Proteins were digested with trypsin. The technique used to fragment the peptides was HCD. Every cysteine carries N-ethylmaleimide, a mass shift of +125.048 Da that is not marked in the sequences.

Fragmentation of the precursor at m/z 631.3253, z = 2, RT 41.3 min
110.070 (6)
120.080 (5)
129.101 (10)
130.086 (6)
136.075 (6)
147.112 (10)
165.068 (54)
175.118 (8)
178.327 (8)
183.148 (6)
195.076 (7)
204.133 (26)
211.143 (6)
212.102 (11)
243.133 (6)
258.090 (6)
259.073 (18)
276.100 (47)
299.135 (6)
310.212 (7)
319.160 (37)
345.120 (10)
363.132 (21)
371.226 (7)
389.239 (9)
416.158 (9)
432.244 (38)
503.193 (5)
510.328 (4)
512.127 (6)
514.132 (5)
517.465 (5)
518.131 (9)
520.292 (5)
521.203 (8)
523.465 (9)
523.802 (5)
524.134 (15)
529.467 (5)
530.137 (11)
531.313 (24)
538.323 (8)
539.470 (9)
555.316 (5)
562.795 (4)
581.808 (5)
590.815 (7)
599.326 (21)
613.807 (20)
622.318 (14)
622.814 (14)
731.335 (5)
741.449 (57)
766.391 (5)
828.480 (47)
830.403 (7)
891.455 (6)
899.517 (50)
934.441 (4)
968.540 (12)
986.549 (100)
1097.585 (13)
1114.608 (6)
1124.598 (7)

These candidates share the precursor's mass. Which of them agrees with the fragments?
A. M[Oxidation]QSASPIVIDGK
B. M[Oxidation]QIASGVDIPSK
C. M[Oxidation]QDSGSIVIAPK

M[Oxidation]QSASPIVIDGK, candidate A. Matches among the b and y ions: 16 for A, 4 for B and 4 for C.

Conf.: high
Matched peaks: 129.101: y1-H2O | 130.086: y1-NH3 | 147.112: y1 | 183.148: PI-CO internal | 204.133: y2 | 211.143: PI internal | 212.102: b2-CH4SO | 258.090: b2-H2O | 259.073: b2-NH3 | 276.100: b2 | 299.135: b3-CH4SO | 310.212: PIV internal | 319.160: y3 | 345.120: b3-H2O | 363.132: b3 | 371.226: y7²⁺ | 416.158: b4-H2O | 432.244: y4 | 503.193: b5-H2O | 521.203: b5 | 531.313: y5 | 538.323: PIVID internal | 599.326: parent-CH4SO²⁺ | 622.318: parent-H2O²⁺ | 622.814: parent-NH3²⁺ | 731.335: b7 | 741.449: y7 | 828.480: y8 | 830.403: b8 | 899.517: y9 | 968.540: y10-H2O | 986.549: y10 | 1097.585: y11-NH3 | 1114.608: y11